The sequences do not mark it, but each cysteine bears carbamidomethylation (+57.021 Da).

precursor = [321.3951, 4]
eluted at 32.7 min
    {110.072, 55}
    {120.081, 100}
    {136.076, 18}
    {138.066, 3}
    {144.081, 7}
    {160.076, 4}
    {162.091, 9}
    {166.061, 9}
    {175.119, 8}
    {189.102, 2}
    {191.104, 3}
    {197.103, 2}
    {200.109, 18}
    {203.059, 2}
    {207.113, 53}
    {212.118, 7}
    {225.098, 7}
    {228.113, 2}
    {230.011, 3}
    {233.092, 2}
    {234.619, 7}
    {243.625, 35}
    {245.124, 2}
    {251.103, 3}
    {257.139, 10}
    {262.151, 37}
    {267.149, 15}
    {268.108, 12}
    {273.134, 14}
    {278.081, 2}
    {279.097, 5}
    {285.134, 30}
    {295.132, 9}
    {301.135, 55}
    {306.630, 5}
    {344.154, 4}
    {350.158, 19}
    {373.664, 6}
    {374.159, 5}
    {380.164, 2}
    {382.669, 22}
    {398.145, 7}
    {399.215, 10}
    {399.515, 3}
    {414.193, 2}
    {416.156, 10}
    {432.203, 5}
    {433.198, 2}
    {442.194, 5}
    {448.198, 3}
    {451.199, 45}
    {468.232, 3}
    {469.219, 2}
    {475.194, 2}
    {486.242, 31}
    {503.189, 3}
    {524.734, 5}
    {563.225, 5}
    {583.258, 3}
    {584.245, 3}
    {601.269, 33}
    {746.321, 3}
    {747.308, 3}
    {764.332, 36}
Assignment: SFFHYDSHSR [very strong]
PTMs: none | Elemental formula: C58H75N17O17 | Matched intensity: 83% | Cleavages seen: 8 of 9 | Protein match: Sentrin-specific protease 8 (SENP8, Q96LD8) | Organism: Homo sapiens | Observed mass: 1281.551 Da | Order not shown by the fragments: S1-F2
Ion assignments: imm(F) = 120.081, imm(H) = 110.072, y5++ = 301.135, a2 = 207.113, y7++ = 451.199, y2 = 262.151, y6 = 764.332, y4++ = 243.625, y5 = 601.269, y4 = 486.242, FH internal = 285.134, y6++ = 382.669, y8+++ = 350.158, imm(Y) = 136.076, y3++ = 200.109, FH-CO internal = 257.139, HYD internal = 416.156, y1 = 175.119, y4-H2O++ = 234.619, SH internal = 225.098, y6-H2O++ = 373.664, FHYD internal = 563.225, y8++ = 524.734, FFH internal = 432.203, y7-H2O++ = 442.194, y6-NH3++ = 374.159, YD internal = 279.097, y5-H2O = 583.258, FHY internal = 448.198, YD-CO internal = 251.103, y4-H2O = 468.232, HYDS internal = 503.189, y6-H2O = 746.321, y5-NH3 = 584.245, y3-H2O++ = 191.104, y6-NH3 = 747.308, SH-CO internal = 197.103, y2-NH3 = 245.124, y4-NH3 = 469.219

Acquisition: The analysed material came from Homo sapiens. How were the ions fragmented? By HCD.